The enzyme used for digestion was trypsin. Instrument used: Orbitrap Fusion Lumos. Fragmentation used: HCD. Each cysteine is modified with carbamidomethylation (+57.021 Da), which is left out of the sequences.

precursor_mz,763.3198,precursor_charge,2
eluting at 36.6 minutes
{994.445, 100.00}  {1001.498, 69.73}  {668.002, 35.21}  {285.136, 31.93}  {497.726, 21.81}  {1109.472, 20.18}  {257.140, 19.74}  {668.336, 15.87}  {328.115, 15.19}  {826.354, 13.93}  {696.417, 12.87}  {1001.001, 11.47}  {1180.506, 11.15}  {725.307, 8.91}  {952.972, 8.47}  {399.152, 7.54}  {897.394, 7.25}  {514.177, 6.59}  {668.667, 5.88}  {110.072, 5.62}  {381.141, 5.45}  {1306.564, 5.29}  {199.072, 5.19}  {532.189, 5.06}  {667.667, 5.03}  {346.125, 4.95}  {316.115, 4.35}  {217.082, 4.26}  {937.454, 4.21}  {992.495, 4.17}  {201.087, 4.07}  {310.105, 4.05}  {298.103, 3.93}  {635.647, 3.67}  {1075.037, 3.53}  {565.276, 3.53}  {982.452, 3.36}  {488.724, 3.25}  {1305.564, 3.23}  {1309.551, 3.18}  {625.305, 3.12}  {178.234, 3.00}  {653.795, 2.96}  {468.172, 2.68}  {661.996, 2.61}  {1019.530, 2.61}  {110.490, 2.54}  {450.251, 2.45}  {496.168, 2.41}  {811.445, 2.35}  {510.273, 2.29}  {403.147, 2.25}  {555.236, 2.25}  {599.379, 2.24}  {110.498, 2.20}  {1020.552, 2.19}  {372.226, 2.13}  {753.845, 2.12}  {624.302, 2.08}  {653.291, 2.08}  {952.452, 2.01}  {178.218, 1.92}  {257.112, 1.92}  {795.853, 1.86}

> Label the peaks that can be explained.
199.072 (b2-H2O), 201.087 (int(EA)), 217.082 (b2), 298.103 (int(EAD-H2O)), 316.115 (int(EAD)), 328.115 (b3-H2O), 346.125 (b3), 399.152 (b4-H2O), 403.147 (int(SEAD)), 450.251 (y3), 488.724 (y8-H2O²⁺), 497.726 (y8²⁺), 514.177 (b5-H2O), 532.189 (b5), 555.236 (y9²⁺), 565.276 (y4), 725.307 (y5), 826.354 (y6), 897.394 (y7), 994.445 (y8), 1109.472 (y9), 1180.506 (y10), 1309.551 (y11)

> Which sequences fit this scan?
ESEADPATCDFQR
Reliability: confident
Alternative assignments: none

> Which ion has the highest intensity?
That peak, m/z 994.445, is y8: the last 8 residues (PATCDFQR), charge 1+.